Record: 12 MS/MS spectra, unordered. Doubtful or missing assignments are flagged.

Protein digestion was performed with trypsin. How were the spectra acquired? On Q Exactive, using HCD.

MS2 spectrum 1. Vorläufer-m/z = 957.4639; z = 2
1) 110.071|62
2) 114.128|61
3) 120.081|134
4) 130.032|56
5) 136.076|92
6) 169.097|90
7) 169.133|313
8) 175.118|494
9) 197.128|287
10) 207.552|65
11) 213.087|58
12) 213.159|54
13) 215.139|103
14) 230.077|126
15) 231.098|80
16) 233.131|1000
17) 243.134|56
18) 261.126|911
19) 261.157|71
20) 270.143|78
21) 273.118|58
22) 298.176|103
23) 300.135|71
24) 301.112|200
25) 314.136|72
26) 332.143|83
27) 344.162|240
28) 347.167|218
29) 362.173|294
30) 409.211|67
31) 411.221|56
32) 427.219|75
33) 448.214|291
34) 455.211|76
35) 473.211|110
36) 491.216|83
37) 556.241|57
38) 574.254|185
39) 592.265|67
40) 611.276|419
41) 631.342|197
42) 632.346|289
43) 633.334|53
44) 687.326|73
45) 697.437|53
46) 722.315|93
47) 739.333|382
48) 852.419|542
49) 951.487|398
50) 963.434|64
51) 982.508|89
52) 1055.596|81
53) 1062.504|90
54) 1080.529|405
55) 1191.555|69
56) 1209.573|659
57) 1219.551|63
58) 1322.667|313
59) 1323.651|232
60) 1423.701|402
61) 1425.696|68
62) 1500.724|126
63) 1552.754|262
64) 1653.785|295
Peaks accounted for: 136.076 -> imm(Y) | 175.118 -> y1 | 197.128 -> b2-CH4SO | 213.087 -> TE-H2O internal | 213.159 -> VL internal | 215.139 -> LT internal | 231.098 -> TE internal | 233.131 -> a2 | 243.134 -> LE internal | 261.126 -> b2 | 273.118 -> y2-NH3 | 298.176 -> b3-CH4SO | 314.136 -> TET-H2O internal | 332.143 -> TET internal | 344.162 -> b3-H2O | 347.167 -> y3 | 362.173 -> b3 | 427.219 -> b4-CH4SO | 448.214 -> y4 | 491.216 -> b4 | 574.254 -> b5-H2O | 592.265 -> b5 | 611.276 -> y5 | 722.315 -> y6-NH3 | 739.333 -> y6 | 852.419 -> y7 | 951.487 -> y8 | 963.434 -> b8 | 1062.504 -> b9 | 1080.529 -> y9 | 1191.555 -> y10-H2O | 1209.573 -> y10 | 1322.667 -> y11 | 1423.701 -> y12 | 1552.754 -> y13 | 1653.785 -> y14
Interpretation: M[+15.9949]LTETLEEVLQYTGDR
Est. probability: 0.99
Formula: C81H132N20O31S

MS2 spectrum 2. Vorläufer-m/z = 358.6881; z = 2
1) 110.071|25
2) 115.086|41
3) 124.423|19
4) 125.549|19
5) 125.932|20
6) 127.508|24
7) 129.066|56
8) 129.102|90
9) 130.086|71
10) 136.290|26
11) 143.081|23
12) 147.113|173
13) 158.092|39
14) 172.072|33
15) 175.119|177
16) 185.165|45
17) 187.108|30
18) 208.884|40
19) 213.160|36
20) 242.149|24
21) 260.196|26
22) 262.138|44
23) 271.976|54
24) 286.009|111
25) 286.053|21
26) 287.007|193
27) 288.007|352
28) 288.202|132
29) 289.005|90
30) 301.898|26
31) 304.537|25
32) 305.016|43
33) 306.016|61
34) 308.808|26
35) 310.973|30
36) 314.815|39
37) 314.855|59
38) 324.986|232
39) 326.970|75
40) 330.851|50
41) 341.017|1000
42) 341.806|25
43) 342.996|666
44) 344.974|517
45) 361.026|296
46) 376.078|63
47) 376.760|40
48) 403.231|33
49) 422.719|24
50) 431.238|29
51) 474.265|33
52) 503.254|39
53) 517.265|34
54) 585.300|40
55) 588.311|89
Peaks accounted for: 129.066 -> b2 | 158.092 -> y1-NH3 | 175.119 -> y1 | 288.202 -> y2 | 403.231 -> y3 | 588.311 -> y5
Interpretation: GAANDLR
Est. probability: 0.90
Formula: C28H49N11O11

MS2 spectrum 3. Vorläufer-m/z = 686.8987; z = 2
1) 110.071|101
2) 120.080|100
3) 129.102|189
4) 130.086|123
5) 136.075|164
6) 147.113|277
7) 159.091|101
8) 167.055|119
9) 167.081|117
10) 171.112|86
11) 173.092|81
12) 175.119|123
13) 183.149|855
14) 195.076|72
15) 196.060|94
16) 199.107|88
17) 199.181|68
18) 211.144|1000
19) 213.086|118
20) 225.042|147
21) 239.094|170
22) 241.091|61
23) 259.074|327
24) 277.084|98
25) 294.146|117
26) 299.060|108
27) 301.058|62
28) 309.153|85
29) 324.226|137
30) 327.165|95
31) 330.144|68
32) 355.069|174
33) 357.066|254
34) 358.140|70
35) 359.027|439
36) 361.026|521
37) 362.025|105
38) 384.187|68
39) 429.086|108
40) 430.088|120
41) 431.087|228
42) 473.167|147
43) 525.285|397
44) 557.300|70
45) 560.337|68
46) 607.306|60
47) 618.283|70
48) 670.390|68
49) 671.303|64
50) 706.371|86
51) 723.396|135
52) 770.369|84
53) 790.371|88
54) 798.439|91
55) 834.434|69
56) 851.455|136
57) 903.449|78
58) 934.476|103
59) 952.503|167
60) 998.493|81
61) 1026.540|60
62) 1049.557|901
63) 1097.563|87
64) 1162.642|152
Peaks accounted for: 129.102 -> y1-H2O | 130.086 -> y1-NH3 | 136.075 -> imm(Y) | 147.113 -> y1 | 171.112 -> PT-CO internal | 173.092 -> TA internal | 183.149 -> a2 | 199.107 -> PT internal | 211.144 -> b2 | 309.153 -> PTQ-H2O internal | 324.226 -> b3 | 327.165 -> PTQ internal | 525.285 -> y9++ | 560.337 -> y5 | 618.283 -> PTQYQ internal | 706.371 -> y6-NH3 | 723.396 -> y6 | 834.434 -> y7-NH3 | 851.455 -> y7 | 952.503 -> y8 | 1049.557 -> y9 | 1162.642 -> y10
Interpretation: LPLPTQYQTAIK
Est. probability: 0.99
Formula: C64H105N15O18

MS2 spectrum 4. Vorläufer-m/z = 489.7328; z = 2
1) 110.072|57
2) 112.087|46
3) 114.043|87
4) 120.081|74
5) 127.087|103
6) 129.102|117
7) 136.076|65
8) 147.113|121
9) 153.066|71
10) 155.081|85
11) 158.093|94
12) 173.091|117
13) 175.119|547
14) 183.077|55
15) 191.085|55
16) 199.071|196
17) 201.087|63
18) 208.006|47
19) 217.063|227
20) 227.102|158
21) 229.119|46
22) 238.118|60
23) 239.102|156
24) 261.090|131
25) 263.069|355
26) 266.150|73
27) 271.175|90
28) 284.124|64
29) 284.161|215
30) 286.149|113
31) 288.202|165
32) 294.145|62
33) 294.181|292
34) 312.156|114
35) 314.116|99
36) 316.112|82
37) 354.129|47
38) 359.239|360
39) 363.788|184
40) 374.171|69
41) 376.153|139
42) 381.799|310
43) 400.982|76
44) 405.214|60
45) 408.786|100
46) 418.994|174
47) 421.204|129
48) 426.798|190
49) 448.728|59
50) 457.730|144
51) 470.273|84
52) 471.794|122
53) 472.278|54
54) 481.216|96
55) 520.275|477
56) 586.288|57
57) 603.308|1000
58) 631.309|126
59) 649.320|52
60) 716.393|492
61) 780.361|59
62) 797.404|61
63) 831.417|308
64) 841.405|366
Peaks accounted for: 112.087 -> imm(R-NH3) | 158.093 -> y1-NH3 | 175.119 -> y1 | 199.071 -> b2-CH4SO | 263.069 -> b2 | 271.175 -> y2-NH3 | 288.202 -> y2 | 312.156 -> b3-CH4SO | 316.112 -> DEA internal | 359.239 -> y3 | 376.153 -> b3 | 457.730 -> precursor-CH4SO++ | 470.273 -> y4-H2O | 481.216 -> precursor-NH3++ | 603.308 -> y5 | 716.393 -> y6 | 831.417 -> y7
Interpretation: M[+15.9949]DLDEAIR
Est. probability: 0.99
Formula: C39H67N11O16S

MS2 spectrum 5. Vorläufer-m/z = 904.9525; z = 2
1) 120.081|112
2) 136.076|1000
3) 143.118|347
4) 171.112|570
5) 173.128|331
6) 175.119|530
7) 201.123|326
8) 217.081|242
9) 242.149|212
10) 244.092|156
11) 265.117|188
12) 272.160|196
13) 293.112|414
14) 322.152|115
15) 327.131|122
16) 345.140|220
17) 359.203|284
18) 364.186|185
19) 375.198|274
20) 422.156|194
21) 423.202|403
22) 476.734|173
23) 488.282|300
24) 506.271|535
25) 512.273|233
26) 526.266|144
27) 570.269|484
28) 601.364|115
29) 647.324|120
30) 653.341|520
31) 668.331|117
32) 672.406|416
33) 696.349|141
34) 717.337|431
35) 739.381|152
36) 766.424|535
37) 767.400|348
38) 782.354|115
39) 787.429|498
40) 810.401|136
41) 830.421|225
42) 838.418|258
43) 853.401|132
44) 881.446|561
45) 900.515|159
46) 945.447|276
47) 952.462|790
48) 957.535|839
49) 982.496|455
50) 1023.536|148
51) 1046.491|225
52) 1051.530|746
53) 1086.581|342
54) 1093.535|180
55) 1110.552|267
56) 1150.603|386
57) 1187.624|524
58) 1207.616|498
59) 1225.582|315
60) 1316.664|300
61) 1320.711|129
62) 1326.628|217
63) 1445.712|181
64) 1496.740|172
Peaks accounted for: 136.076 -> imm(Y) | 173.128 -> a2 | 175.119 -> y1 | 201.123 -> b2 | 364.186 -> b3 | 375.198 -> y3 | 422.156 -> YEE internal | 488.282 -> y4 | 601.364 -> y5 | 672.406 -> y6 | 787.429 -> y7 | 900.515 -> y8 | 957.535 -> y9 | 1086.581 -> y10 | 1187.624 -> y11 | 1316.664 -> y12 | 1445.712 -> y13
Interpretation: SLYEETEGIDAIIAER
Est. probability: 0.99
Formula: C78H125N19O30

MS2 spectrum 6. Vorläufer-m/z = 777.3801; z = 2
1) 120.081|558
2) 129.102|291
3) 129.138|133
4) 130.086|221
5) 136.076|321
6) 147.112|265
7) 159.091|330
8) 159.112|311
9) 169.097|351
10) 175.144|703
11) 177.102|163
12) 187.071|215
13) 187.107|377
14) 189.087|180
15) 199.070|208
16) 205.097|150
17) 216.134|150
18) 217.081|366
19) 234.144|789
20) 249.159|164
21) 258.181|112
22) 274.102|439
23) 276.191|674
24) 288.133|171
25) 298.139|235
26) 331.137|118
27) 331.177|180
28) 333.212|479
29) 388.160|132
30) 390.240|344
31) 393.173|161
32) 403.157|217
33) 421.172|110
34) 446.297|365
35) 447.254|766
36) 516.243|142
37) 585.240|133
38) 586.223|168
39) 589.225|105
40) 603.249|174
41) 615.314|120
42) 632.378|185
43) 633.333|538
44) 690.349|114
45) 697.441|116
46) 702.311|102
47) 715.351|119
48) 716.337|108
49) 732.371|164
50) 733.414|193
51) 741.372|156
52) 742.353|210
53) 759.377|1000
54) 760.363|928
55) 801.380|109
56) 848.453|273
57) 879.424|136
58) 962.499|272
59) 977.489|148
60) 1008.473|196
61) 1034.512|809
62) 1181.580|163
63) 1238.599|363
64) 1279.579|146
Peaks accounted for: 120.081 -> imm(F) | 129.102 -> y1-H2O | 130.086 -> y1-NH3 | 147.112 -> y1 | 159.091 -> imm(W) | 159.112 -> a2 | 169.097 -> b2-H2O | 187.107 -> b2 | 216.134 -> y2-H2O | 234.144 -> y2 | 274.102 -> SEG internal | 298.139 -> b3-H2O | 333.212 -> y3 | 403.157 -> DTW internal | 421.172 -> SEGF internal | 446.297 -> y4 | 516.243 -> DTWL internal | 632.378 -> y5 | 848.453 -> y7 | 977.489 -> y8 | 1034.512 -> y9 | 1181.580 -> y10 | 1238.599 -> y11
Interpretation: VSEGFGEDTWLVSK
Est. probability: 0.99
Formula: C70H104N16O24

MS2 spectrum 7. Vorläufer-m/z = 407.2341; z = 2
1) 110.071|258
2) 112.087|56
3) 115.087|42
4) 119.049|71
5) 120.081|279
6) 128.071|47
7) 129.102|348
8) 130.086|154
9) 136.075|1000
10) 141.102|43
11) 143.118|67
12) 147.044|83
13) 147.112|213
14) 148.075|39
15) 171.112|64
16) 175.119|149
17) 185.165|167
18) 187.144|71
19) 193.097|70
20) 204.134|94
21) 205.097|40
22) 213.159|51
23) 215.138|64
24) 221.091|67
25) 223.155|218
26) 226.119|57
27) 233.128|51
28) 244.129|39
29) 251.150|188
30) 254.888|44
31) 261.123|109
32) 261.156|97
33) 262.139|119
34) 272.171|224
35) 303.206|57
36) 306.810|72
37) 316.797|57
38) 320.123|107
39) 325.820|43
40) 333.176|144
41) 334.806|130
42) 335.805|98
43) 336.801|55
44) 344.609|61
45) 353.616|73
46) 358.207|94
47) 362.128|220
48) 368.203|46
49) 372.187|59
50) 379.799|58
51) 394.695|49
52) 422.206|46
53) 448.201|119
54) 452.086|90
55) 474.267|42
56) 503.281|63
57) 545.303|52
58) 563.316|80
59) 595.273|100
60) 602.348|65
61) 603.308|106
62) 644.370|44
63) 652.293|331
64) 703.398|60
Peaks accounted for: 110.071 -> imm(H) | 129.102 -> y1-H2O | 130.086 -> y1-NH3 | 136.075 -> imm(Y) | 147.112 -> y1 | 204.134 -> y2 | 223.155 -> a2 | 251.150 -> b2 | 303.206 -> y3 | 563.316 -> y5
Interpretation: HLPYVGK
Est. probability: 0.95
Formula: C39H60N10O9

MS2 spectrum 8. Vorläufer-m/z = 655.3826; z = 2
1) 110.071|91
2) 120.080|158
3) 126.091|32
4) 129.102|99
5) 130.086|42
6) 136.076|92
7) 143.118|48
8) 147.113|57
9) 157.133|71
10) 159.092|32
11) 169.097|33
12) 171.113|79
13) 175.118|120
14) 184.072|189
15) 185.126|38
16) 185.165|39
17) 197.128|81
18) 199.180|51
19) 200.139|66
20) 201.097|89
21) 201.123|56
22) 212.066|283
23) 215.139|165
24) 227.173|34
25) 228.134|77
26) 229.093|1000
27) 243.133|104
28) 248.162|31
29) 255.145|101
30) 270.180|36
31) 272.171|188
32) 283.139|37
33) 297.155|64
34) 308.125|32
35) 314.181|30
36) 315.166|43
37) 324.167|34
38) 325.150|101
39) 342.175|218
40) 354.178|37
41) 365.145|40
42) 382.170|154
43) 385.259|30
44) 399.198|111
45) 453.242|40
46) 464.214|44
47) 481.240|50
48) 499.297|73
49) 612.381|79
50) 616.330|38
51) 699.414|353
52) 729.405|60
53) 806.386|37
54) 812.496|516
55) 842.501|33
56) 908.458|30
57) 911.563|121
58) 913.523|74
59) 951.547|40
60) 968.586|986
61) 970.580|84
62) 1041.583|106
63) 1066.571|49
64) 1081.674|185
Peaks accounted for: 143.118 -> IG-CO internal | 171.113 -> IG internal | 175.118 -> y1 | 200.139 -> NI-CO internal | 201.097 -> a2 | 201.123 -> IS internal | 212.066 -> b2-NH3 | 228.134 -> NI internal | 229.093 -> b2 | 255.145 -> y2-NH3 | 270.180 -> IGV internal | 272.171 -> y2 | 297.155 -> SLN-H2O internal | 314.181 -> a3 | 315.166 -> SLN internal | 324.167 -> b3-H2O | 325.150 -> b3-NH3 | 342.175 -> b3 | 382.170 -> b4-NH3 | 385.259 -> y3 | 399.198 -> b4 | 481.240 -> b5-NH3 | 499.297 -> y4 | 612.381 -> y5 | 699.414 -> y6 | 812.496 -> y7 | 911.563 -> y8 | 968.586 -> y9 | 1081.674 -> y10
Interpretation: NNIGVISLNLPR
Est. probability: 0.80
Could also be: NNLGVISLNLPR 0.15

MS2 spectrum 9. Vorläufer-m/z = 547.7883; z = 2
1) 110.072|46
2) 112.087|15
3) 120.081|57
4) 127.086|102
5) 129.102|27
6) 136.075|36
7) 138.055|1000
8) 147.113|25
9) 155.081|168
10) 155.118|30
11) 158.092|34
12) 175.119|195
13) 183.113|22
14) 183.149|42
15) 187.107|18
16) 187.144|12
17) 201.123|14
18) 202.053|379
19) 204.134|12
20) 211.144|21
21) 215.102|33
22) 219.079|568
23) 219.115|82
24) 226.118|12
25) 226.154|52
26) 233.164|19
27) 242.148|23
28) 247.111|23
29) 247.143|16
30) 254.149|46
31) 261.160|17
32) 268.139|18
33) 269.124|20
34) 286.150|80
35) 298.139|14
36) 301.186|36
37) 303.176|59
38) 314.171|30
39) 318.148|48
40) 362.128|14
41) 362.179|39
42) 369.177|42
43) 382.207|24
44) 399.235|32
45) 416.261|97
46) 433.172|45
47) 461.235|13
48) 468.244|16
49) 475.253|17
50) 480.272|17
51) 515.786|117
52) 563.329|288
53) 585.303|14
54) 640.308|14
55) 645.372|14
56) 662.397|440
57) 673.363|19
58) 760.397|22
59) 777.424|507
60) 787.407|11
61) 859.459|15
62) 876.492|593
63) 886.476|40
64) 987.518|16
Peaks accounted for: 112.087 -> imm(R-NH3) | 120.081 -> imm(F) | 155.081 -> b2-CH4SO | 158.092 -> y1-NH3 | 175.119 -> y1 | 187.107 -> VD-CO internal | 215.102 -> VD internal | 219.079 -> b2 | 219.115 -> M[+15.9949]V-CO internal | 233.164 -> FL-CO internal | 242.148 -> LQ internal | 247.111 -> M[+15.9949]V internal | 247.143 -> VF internal | 254.149 -> b3-CH4SO | 261.160 -> FL internal | 286.150 -> y2-NH3 | 303.176 -> y2 | 314.171 -> VDV internal | 318.148 -> b3 | 369.177 -> b4-CH4SO | 399.235 -> y3-NH3 | 416.261 -> y3 | 433.172 -> b4 | 468.244 -> b5-CH4SO | 475.253 -> DVFL internal | 515.786 -> precursor-CH4SO++ | 563.329 -> y4 | 645.372 -> y5-NH3 | 662.397 -> y5 | 760.397 -> y6-NH3 | 777.424 -> y6 | 859.459 -> y7-NH3 | 876.492 -> y7
Interpretation: AM[+15.9949]VDVFLQR
Est. probability: 0.99
Formula: C48H79N13O14S

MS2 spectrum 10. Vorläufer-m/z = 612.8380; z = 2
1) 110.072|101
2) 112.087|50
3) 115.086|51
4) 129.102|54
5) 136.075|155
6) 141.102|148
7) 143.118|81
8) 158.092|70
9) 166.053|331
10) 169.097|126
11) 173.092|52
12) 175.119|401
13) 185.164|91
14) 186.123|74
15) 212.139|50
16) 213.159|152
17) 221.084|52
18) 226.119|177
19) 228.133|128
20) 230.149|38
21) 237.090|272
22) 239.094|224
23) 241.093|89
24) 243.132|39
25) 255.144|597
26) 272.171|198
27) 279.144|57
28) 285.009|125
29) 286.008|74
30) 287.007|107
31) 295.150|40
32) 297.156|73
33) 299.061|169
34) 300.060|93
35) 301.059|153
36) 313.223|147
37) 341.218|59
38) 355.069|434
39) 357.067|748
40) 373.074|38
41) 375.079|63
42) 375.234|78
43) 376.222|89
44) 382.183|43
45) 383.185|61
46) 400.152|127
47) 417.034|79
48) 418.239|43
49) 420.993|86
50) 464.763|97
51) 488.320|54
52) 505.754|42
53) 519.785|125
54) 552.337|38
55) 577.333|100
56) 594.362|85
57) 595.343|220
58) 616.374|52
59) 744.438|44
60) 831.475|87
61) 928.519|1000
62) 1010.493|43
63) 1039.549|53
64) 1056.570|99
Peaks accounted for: 112.087 -> imm(R-NH3) | 141.102 -> a2 | 158.092 -> y1-NH3 | 169.097 -> b2 | 175.119 -> y1 | 279.144 -> b3-H2O | 297.156 -> b3 | 375.234 -> y3 | 464.763 -> y8++ | 488.320 -> y4 | 519.785 -> y9-H2O++ | 616.374 -> y5 | 744.438 -> y6 | 831.475 -> y7 | 928.519 -> y8 | 1039.549 -> y9-NH3 | 1056.570 -> y9
Interpretation: APQPSQQISIR
Est. probability: 0.99
Formula: C52H89N17O17

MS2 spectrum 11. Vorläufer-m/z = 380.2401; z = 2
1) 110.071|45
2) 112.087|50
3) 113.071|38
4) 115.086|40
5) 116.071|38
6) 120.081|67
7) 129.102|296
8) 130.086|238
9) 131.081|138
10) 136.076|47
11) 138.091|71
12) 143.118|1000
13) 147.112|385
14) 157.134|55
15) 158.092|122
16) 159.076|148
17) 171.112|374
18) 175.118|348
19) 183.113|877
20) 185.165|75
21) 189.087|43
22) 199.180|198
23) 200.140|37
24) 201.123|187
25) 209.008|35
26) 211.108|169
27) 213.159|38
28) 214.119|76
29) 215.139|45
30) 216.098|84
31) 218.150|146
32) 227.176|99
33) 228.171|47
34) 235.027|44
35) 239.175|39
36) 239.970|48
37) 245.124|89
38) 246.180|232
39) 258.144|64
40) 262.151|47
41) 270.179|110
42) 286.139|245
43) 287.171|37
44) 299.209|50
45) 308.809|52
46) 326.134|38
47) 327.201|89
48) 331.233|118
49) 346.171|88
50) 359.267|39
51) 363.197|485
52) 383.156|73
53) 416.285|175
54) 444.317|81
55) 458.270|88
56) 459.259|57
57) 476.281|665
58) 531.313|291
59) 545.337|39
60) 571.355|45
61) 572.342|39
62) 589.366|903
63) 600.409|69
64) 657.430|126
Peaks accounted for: 112.087 -> imm(R-NH3) | 143.118 -> a2 | 158.092 -> y1-NH3 | 171.112 -> b2 | 175.118 -> y1 | 185.165 -> VI-CO internal | 189.087 -> TS internal | 199.180 -> IL-CO internal | 213.159 -> VI internal | 215.139 -> LT internal | 227.176 -> IL internal | 245.124 -> y2-NH3 | 262.151 -> y2 | 346.171 -> y3-NH3 | 363.197 -> y3 | 458.270 -> y4-H2O | 459.259 -> y4-NH3 | 476.281 -> y4 | 571.355 -> y5-H2O | 572.342 -> y5-NH3 | 589.366 -> y5
Interpretation: AVILTSR
Est. probability: 0.98
Formula: C33H62N10O10

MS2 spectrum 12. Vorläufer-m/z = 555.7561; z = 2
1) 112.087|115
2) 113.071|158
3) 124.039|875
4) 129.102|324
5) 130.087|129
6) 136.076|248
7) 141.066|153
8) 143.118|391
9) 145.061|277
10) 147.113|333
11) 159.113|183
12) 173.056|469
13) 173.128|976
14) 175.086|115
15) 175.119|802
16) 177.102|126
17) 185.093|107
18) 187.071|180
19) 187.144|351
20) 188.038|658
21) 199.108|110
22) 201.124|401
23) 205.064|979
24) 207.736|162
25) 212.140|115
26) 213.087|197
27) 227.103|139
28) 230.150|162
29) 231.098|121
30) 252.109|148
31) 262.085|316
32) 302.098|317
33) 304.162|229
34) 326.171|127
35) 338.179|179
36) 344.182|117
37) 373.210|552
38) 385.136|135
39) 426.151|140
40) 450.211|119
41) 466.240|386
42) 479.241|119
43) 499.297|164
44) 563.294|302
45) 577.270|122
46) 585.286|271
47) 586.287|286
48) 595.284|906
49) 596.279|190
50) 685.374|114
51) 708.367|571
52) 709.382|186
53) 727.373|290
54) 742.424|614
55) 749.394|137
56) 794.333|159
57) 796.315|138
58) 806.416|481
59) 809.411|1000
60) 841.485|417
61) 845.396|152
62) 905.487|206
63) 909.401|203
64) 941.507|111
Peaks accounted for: 112.087 -> imm(R-NH3) | 136.076 -> imm(Y) | 145.061 -> a2 | 173.056 -> b2 | 175.119 -> y1 | 302.098 -> b3 | 326.171 -> ETL-H2O internal | 338.179 -> y2 | 344.182 -> ETL internal | 385.136 -> b4-H2O | 466.240 -> y3 | 577.270 -> y4-H2O | 595.284 -> y4 | 708.367 -> y5 | 809.411 -> y6
Interpretation: DGETLEQYR
Est. probability: 0.99
Formula: C46H71N13O19